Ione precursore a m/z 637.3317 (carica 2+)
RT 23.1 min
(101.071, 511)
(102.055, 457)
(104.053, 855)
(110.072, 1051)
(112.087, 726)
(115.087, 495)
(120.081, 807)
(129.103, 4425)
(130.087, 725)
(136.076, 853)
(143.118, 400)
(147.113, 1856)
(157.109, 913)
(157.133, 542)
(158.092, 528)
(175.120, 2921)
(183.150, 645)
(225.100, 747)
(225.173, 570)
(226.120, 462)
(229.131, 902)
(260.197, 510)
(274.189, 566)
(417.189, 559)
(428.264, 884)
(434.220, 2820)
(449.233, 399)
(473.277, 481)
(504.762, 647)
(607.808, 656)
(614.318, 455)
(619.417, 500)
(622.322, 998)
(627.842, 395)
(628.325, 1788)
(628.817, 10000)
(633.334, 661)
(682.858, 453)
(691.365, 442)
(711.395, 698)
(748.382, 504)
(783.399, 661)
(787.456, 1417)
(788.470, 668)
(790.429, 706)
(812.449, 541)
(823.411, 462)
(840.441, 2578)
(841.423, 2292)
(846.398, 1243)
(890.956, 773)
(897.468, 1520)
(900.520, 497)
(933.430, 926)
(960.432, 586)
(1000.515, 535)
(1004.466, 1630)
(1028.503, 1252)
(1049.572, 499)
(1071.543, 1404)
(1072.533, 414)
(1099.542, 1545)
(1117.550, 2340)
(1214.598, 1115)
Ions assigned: 102.055 [immonium E]; 104.053 [immonium M]; 112.087 [immonium R-NH3]; 157.109 [y1-H2O]; 158.092 [y1-NH3]; 175.120 [y1]; 229.131 [y2-NH3]; 417.189 [y4-NH3]; 428.264 [b4]; 434.220 [y4]; 449.233 [b8^2]; 628.325 [parent-H2O^2]; 628.817 [parent-NH3^2]; 711.395 [b6]; 812.449 [a7]; 823.411 [b7-NH3]; 840.441 [b7]; 846.398 [y7]; 897.468 [b8]; 933.430 [y8]; 1004.466 [y9]; 1028.503 [b9]; 1071.543 [a10]; 1099.542 [b10]; 1117.550 [y10]
ID: RLASPWEGMAR
Estimated confidence: firm
Elemental formula: C55H88N18O15S | Calculated mass: 1272.6397 Da | Precursor error: +7.2 ppm | Share of listed intensity explained: 56% | Backbone bonds with an ion: 9 of 10 | From protein: Anaerobic glycerol-3-phosphate dehydrogenase, B subunit, putative (DVU_1939, Q72AQ3) | Observed mass: 1272.649 Da | Stretches of unproven order: P5-W6

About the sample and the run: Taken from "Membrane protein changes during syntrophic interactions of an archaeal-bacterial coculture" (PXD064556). Organisms in this study: Nitratidesulfovibrio vulgaris str. Hildenborough and Methanococcus maripaludis S2. Experimental condition: material: whole cells; medium: CCMA medium, anaerobic, 37 °C; time: stationary phase. Enzyme: trypsin. Instrument: Orbitrap Exploris 480; fragmentation: HCD.